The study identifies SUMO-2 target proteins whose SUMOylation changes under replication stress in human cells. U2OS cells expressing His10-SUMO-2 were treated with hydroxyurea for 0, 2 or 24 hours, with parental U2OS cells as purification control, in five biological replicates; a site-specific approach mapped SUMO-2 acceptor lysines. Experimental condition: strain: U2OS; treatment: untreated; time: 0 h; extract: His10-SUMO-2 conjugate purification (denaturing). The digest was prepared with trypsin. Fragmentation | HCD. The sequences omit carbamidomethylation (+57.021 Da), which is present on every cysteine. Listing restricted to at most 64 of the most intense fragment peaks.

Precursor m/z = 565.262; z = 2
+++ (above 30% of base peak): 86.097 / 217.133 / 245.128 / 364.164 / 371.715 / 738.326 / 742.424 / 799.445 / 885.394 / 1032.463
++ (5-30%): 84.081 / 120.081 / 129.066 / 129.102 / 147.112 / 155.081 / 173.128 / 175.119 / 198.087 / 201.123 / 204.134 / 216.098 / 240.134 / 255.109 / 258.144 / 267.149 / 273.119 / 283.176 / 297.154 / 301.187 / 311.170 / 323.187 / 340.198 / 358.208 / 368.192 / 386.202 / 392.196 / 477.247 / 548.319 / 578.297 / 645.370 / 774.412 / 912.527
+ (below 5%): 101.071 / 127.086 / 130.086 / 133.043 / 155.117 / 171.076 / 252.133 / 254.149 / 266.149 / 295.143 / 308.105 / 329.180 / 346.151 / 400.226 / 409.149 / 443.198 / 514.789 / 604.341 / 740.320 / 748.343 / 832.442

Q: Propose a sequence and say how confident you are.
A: PFFCTICGK (0.99)

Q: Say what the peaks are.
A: 217.13 a2, 885.39 y7, 245.13 b2, 364.16 y3, 738.33 y6, 1032.46 y8, 86.10 imm(L/I), 578.30 y5, 120.08 imm(F), 204.13 y2, 392.20 b3, 477.25 y4, 129.10 y1-H2O, 267.15 FF-CO internal, 147.11 y1, 84.08 imm(K-NH3), 133.04 imm(C(cam)), 443.20 y7++, 295.14 FF internal, 308.11 FC internal, 130.09 y1-NH3, 748.34 b6-H2O, 346.15 y3-H2O

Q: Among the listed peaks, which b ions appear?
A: b2 and b3.